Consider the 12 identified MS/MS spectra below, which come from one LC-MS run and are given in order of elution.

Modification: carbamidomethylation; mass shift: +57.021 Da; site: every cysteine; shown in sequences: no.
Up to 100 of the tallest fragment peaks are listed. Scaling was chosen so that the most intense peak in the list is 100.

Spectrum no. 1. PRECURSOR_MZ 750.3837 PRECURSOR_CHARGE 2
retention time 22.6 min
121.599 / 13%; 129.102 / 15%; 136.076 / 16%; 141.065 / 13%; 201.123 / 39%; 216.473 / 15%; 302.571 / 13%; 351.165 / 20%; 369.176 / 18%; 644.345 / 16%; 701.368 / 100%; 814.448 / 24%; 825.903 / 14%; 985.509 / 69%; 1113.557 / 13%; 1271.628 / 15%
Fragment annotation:
644.345: y6
701.368: y7
814.448: y8
985.509: y10
1113.557: y11
1271.628: y13
369.176: b4-H2O
201.123: a2
What it could be:
1. EVGTQGNLGGQANVR | probable

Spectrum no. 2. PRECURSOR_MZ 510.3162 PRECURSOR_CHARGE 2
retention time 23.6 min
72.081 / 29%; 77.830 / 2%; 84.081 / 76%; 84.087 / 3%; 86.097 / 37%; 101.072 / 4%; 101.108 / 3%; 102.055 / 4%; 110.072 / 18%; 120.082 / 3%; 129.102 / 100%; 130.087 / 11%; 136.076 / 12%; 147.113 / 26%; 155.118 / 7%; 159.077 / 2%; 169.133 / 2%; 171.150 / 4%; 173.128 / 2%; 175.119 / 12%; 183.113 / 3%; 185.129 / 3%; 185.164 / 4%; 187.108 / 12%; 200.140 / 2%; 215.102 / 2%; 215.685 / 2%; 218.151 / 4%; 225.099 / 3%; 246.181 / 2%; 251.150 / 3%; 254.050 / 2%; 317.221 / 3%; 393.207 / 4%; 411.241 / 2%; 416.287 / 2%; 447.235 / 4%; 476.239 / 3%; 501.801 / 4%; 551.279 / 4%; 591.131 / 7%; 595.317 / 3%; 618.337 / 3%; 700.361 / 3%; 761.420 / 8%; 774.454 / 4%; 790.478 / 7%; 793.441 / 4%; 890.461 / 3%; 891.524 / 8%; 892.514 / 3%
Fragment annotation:
147.113: y1
246.181: y2
317.221: y3
416.287: y4
790.478: y7
891.524: y8
774.454: b7
129.102: y1-H2O
130.087: y1-NH3
101.108: a1
501.801: precursor-NH3^2
72.081: imm. V
84.081: imm. K-NH3
101.072: imm. Q
120.082: imm. F
What it could be:
1. KTFQVVAVK | secure

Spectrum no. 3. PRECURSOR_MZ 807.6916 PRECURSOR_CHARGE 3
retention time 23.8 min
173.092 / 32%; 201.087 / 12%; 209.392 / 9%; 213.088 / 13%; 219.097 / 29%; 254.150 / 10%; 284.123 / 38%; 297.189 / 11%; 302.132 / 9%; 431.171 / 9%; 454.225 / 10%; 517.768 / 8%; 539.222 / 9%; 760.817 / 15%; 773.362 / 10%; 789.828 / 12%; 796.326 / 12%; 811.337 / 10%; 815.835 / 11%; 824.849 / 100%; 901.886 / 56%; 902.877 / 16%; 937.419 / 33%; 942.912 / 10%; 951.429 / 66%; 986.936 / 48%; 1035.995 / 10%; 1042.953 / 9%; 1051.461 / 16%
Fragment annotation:
219.097: y2
773.362: y8
539.222: b6
796.326: b9
760.817: b16^2
824.849: b18^2
901.886: b20^2
951.429: b21^2
986.936: b22^2
1051.461: b23^2
201.087: y2-H2O
302.132: y3-H2O
431.171: y4-H2O
815.835: b18-H2O^2
942.912: b21-NH3^2
1042.953: b23-NH3^2
173.092: internal TA
254.150: internal PGV
What it could be:
1. GAGDHTAADQTAADHTGAPGVAETAE | probable

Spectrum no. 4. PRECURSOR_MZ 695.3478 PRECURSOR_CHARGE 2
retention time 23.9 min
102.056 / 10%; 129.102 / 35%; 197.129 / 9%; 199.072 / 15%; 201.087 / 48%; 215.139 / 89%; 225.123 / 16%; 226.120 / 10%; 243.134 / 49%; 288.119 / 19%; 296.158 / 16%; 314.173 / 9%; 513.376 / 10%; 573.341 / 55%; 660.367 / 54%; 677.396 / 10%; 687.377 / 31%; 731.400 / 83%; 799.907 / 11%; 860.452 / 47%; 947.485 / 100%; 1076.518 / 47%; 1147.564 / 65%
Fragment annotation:
573.341: y5
660.367: y6
731.400: y7
860.452: y8
947.485: y9
1076.518: y10
1147.564: y11
243.134: b2
314.173: b3
225.123: b2-H2O
296.158: b3-H2O
102.056: a1
215.139: a2
201.087: internal AE
288.119: internal AES
What it could be:
1. EIAESEASPTVTR | secure

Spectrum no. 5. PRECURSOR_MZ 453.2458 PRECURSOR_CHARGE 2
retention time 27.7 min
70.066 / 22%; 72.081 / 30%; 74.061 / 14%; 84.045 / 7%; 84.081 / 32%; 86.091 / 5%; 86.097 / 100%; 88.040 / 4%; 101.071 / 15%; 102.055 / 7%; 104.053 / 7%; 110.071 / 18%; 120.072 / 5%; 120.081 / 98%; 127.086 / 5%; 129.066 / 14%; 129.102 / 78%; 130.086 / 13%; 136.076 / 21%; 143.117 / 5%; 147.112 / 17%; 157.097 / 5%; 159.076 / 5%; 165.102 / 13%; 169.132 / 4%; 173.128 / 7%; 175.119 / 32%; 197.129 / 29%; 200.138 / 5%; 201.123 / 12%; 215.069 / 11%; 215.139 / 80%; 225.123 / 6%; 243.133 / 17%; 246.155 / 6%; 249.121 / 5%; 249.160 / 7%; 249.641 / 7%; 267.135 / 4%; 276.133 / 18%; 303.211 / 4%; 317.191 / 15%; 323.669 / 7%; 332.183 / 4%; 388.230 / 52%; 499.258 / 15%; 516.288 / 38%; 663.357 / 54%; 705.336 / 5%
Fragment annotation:
175.119: y1
246.155: y2
317.191: y3
388.230: y4
516.288: y5
663.357: y6
332.183: y6^2
243.133: b2
499.258: y5-NH3
323.669: y6-NH3^2
225.123: b2-H2O
102.055: a1
215.139: a2
276.133: internal FQ
84.045: imm. E-H2O
86.097: imm. L/I
101.071: imm. Q
120.081: imm. F
What it could be:
1. EIFQAAAR | secure

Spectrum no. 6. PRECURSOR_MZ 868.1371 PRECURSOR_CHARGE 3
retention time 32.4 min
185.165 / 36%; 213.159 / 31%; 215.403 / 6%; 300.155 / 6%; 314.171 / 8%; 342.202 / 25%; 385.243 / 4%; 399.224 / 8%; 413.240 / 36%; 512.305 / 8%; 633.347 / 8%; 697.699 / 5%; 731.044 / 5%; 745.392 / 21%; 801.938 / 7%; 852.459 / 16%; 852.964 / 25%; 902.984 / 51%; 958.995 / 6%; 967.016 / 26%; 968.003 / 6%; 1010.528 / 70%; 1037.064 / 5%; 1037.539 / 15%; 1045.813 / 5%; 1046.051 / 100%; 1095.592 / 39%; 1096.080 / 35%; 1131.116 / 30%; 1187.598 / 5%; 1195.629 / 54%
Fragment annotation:
633.347: y11^2
745.392: y13^2
801.938: y14^2
852.459: y15^2
902.984: y16^2
967.016: y17^2
1010.528: y18^2
1046.051: y19^2
1095.592: y20^2
1131.116: y21^2
1195.629: y22^2
213.159: b2
342.202: b3
413.240: b4
512.305: b5
1037.539: y9-H2O
1037.064: y19-H2O^2
185.165: a2
385.243: a4
300.155: internal EAV
314.171: internal IEA
852.964: y15^2 iso1
What it could be:
1. VIEAVASQTTISHPLTTERPQPAR | probable

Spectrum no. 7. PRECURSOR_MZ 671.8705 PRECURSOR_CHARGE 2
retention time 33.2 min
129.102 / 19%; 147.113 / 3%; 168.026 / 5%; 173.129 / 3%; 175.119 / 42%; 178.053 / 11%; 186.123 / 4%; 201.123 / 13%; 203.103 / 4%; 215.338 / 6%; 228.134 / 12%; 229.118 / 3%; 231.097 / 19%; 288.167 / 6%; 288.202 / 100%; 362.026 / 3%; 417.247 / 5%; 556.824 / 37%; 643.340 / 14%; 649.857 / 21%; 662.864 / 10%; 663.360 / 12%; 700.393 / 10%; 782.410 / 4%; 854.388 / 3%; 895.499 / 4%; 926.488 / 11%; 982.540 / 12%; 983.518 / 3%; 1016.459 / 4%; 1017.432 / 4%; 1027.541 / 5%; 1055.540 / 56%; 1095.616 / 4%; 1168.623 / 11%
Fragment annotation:
175.119: y1
288.202: y2
417.247: y3
643.340: y5
556.824: y9^2
231.097: b2
700.393: b6
926.488: b8
1055.540: b9
1168.623: b10
782.410: y6-NH3
895.499: y7-NH3
982.540: y8-NH3
1095.616: y9-NH3
203.103: a2
1027.541: a9
662.864: precursor-H2O^2
663.360: precursor-NH3^2
173.129: internal LS-CO
201.123: internal LS
What it could be:
1. TELSIRPEEIR | secure

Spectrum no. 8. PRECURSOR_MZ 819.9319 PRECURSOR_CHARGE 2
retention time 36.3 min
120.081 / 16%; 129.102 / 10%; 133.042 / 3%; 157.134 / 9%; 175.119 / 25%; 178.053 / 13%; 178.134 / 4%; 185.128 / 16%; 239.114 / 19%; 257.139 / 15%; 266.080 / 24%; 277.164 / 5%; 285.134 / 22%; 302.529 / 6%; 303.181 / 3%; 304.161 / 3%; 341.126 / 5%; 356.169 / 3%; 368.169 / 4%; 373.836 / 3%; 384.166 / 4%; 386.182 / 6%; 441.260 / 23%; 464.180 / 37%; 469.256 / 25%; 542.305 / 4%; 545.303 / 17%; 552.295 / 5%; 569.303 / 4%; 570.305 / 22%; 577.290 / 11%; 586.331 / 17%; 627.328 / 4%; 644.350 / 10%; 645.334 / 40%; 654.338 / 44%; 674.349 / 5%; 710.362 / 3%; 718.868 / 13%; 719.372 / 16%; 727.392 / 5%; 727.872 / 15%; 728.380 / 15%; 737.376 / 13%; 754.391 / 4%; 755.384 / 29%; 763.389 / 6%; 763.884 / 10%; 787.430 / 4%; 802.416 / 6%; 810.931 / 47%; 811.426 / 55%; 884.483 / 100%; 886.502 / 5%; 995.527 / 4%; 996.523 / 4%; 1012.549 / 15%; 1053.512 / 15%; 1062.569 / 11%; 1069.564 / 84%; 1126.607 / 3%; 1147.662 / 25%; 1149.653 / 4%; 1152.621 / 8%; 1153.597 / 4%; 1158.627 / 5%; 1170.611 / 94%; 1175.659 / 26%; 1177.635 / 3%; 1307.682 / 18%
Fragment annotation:
175.119: y1
304.161: y2
545.303: y4
674.349: y5
787.430: y6
884.483: y7
1012.549: y8
1069.564: y9
1170.611: y10
1307.682: y11
654.338: y11^2
727.872: y12^2
763.389: y13^2
185.128: b2
469.256: b4
570.305: b5
627.328: b6
755.384: b7
995.527: y8-NH3
1153.597: y10-NH3
577.290: y10-NH3^2
645.334: y11-H2O^2
718.868: y12-H2O^2
754.391: y13-H2O^2
552.295: b5-H2O
737.376: b7-H2O
157.134: a2
441.260: a4
542.305: a5
727.392: a7
810.931: precursor-H2O^2
811.426: precursor-NH3^2
239.114: internal HT
257.139: internal FH-CO
285.134: internal FH
356.169: internal AFH
368.169: internal FHT-H2O
386.182: internal FHT
120.081: imm. F
719.372: y12-H2O^2 iso1
728.380: y12^2 iso1
763.884: y13^2 iso1
996.523: y8-NH3 iso1
What it could be:
1. IAFHTGQPIEQIER | secure

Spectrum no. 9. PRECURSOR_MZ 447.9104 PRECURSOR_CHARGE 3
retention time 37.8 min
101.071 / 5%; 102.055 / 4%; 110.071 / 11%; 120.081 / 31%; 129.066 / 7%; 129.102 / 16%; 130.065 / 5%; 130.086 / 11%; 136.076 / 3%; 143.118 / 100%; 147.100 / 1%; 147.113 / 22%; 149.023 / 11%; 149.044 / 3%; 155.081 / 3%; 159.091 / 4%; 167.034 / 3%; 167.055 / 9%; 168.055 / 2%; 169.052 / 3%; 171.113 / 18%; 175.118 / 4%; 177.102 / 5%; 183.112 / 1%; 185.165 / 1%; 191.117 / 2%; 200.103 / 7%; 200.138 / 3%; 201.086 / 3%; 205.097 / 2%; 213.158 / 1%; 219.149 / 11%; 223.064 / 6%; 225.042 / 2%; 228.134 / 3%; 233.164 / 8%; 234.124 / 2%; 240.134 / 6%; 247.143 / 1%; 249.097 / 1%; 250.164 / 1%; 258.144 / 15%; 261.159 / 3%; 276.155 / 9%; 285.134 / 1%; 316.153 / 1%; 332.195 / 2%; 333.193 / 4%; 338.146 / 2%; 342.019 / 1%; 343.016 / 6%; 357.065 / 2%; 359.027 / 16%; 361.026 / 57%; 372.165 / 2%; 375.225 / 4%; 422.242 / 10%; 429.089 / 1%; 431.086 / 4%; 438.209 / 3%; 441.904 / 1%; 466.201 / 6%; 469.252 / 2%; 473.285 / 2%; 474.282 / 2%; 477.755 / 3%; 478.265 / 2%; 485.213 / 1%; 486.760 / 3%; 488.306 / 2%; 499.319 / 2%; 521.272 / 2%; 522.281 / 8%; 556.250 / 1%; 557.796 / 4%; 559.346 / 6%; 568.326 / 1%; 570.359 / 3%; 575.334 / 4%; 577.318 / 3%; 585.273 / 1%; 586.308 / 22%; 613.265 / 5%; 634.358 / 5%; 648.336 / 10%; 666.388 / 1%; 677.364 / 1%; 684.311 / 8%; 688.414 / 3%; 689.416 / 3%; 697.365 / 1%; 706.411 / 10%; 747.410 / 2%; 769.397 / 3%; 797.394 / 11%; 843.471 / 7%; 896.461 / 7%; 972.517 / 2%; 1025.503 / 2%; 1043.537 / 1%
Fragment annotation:
147.113: y1
276.155: y2
375.225: y3
488.306: y4
559.346: y5
706.411: y6
843.471: y7
422.242: y7^2
972.517: y8
486.760: y8^2
522.281: y9^2
557.796: y10^2
586.308: y11^2
171.113: b2
228.134: b3
129.102: y1-H2O
130.086: y1-NH3
258.144: y2-H2O
477.755: y8-H2O^2
143.118: a2
200.138: a3
441.904: precursor-H2O^3
101.071: internal GA-CO
129.066: internal GA
185.165: internal LV-CO
200.103: internal GAA
201.086: internal AE
213.158: internal LV
285.134: internal HF
332.195: internal FAL
338.146: internal AEH
469.252: internal HFAL
485.213: internal AEHF
102.055: imm. E
110.071: imm. H
120.081: imm. F
What it could be:
1. GLGAAEHFALVEK | secure

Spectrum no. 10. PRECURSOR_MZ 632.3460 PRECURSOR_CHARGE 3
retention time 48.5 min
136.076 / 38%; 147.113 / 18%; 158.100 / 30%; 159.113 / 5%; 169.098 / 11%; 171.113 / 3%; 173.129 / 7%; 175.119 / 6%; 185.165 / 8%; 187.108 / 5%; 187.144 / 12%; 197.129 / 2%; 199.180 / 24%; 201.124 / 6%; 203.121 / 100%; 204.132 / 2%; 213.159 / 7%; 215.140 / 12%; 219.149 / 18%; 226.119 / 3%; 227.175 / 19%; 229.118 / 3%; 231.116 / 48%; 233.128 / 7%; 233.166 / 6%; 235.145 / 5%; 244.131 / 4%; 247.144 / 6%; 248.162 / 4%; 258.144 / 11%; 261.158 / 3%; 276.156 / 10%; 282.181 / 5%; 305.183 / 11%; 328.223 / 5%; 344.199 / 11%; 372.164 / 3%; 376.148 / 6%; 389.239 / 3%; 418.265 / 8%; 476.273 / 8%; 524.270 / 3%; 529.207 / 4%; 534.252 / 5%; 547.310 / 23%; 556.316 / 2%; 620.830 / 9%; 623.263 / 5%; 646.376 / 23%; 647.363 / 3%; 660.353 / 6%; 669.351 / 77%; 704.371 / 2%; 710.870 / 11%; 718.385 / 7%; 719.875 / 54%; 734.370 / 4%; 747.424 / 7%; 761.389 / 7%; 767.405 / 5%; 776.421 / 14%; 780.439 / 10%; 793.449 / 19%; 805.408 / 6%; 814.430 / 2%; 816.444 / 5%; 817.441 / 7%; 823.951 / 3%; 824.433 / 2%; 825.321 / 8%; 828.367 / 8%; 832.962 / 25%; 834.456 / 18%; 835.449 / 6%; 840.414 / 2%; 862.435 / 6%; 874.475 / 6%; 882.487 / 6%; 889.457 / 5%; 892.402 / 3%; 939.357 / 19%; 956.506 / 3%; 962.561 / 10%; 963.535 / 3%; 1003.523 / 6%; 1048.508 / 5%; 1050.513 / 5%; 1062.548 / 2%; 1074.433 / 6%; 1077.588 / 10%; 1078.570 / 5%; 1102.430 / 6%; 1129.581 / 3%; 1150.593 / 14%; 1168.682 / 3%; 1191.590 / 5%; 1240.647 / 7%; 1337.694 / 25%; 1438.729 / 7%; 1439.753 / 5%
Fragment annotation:
147.113: y1
276.156: y2
389.239: y3
476.273: y4
547.310: y5
747.424: y7
834.456: y8
962.561: y9
1077.588: y10
1240.647: y11
620.830: y11^2
1337.694: y12
669.351: y12^2
1438.729: y13
719.875: y13^2
776.421: y14^2
832.962: y15^2
882.487: y16^2
231.116: b2
344.199: b3
258.144: y2-H2O
816.444: y8-H2O
817.441: y8-NH3
660.353: y12-H2O^2
710.870: y13-H2O^2
767.405: y14-H2O^2
823.951: y15-H2O^2
203.121: a2
173.129: internal SL-CO
185.165: internal VI-CO
187.144: internal IT-CO
197.129: internal IT-H2O
199.180: internal II-CO
201.124: internal SL
213.159: internal VI
215.140: internal IT
227.175: internal II
244.131: internal DK
328.223: internal IIT
376.148: internal PYD
136.076: imm. Y
What it could be:
1. MVIITPYDKSSLASIEK | secure

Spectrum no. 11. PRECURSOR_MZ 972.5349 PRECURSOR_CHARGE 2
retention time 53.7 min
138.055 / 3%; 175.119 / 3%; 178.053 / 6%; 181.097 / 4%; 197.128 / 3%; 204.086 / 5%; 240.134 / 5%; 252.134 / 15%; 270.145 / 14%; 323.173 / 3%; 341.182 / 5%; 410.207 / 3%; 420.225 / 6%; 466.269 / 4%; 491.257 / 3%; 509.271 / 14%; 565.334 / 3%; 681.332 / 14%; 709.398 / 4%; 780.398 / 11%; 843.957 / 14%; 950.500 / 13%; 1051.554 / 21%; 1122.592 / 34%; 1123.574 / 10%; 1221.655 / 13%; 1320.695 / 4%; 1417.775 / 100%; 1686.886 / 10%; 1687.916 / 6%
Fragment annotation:
175.119: y1
681.332: y7
780.398: y8
950.500: y10
1051.554: y11
1122.592: y12
1221.655: y13
1417.775: y15
709.398: y15^2
1686.886: y18
843.957: y18^2
240.134: b3-H2O
509.271: b6-H2O
197.128: internal VP
252.134: internal PTA-H2O
270.145: internal PTA
466.269: internal PTAPV
565.334: internal PTAPVV
What it could be:
1. ASVPTAPVVATGLVGGYSAAR | probable

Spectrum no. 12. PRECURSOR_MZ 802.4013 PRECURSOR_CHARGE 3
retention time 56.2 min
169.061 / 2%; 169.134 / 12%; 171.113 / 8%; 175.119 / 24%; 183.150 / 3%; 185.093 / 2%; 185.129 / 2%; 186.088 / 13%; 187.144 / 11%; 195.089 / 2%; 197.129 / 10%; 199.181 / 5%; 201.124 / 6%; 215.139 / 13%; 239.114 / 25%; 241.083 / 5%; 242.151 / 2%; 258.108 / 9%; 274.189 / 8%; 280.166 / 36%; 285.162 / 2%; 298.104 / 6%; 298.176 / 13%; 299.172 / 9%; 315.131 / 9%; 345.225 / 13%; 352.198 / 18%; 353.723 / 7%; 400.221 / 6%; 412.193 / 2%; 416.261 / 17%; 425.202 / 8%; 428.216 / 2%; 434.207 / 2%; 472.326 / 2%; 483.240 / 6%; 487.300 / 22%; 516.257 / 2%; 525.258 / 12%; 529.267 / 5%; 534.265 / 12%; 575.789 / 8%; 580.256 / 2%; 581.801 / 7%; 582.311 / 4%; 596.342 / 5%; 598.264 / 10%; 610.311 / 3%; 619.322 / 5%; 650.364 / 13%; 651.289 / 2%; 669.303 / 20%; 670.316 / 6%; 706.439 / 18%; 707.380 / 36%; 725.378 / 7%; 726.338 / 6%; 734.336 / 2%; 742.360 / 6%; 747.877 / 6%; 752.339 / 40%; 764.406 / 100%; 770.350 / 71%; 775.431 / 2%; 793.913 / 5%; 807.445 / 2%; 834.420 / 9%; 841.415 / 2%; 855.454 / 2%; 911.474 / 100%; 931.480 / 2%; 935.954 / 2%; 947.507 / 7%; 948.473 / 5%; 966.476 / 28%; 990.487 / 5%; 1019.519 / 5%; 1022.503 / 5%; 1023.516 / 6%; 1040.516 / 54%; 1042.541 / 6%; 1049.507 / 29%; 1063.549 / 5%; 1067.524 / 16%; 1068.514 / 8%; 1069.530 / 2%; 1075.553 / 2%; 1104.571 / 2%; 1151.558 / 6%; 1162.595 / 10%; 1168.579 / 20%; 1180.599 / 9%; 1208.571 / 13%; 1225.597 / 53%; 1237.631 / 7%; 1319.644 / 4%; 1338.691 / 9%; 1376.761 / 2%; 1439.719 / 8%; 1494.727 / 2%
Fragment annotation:
175.119: y1
274.189: y2
345.225: y3
416.261: y4
487.300: y5
650.364: y6
707.380: y7
764.406: y8
911.474: y9
1040.516: y10
1168.579: y11
1225.597: y12
1338.691: y13
1439.719: y14
239.114: b2
352.198: b3
483.240: b4
598.264: b5
669.303: b6
770.350: b7
434.207: b8^2
966.476: b9
1067.524: b10
534.265: b10^2
1180.599: b11
1237.631: b12
619.322: b12^2
1494.727: b14
747.877: b14^2
1022.503: y10-H2O
1151.558: y11-NH3
575.789: y11-H2O^2
1208.571: y12-NH3
580.256: b5-H2O
651.289: b6-H2O
752.339: b7-H2O
425.202: b8-H2O^2
948.473: b9-H2O
1049.507: b10-H2O
525.258: b10-H2O^2
1162.595: b11-H2O
581.801: b11-H2O^2
610.311: b12-H2O^2
742.360: a7
169.134: internal PV-CO
171.113: internal LG
186.088: internal GQ
187.144: internal TL-CO
197.129: internal PV
201.124: internal VT
215.139: internal TL
242.151: internal AAV
258.108: internal QE
280.166: internal TPV-H2O
298.176: internal TPV
299.172: internal LGQ
315.131: internal GQE
400.221: internal TLGQ
428.216: internal LGQE
596.342: internal PVTLGQ
What it could be:
1. THLMDATPVTLGQEFGGYAAAVR | secure

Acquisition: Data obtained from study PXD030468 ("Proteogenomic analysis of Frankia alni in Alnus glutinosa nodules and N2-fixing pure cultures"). Organism(s): Frankia alni. Pellets lysed in LDS buffer with bead-beating, short SDS-PAGE, single-band in-gel reduction, iodoacetamide alkylation and trypsin digestion. NanoLC C18 60 min gradient on a Q Exactive HF, Top20 data-dependent acquisition, spectral counting. Sample conditions: strain: ACN14a. Enzyme used for proteolysis: trypsin. Source instrument: Q Exactive HF.